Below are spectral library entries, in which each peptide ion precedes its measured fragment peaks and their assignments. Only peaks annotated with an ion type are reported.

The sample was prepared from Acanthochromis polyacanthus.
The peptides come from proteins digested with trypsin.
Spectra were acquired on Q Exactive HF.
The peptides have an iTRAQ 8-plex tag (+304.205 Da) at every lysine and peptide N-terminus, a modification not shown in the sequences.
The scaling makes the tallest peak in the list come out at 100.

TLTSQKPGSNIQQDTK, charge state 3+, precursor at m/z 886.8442
305.210=62.1 = tag ion
334.198=13.7 = y_3^2
356.155=11.4 = int PGSN
406.258=55.7 = b_1
451.315=58.5 = y_1
501.332=15.0 = b_2-H2O
519.341=46.4 = b_2
552.364=100.0 = y_2
620.392=33.8 = b_3
634.396=22.8 = b_6^2
667.392=29.9 = y_3
778.426=7.5 = y_4-NH3
795.451=28.1 = y_4
811.967=7.1 = b_10^2
817.462=13.1 = b_5-H2O
835.479=30.3 = b_5
905.487=6.9 = y_5-H2O
906.478=15.8 = y_5-NH3
923.511=28.0 = y_5
1391.741=65.3 = y_10
Estimated probability: 99%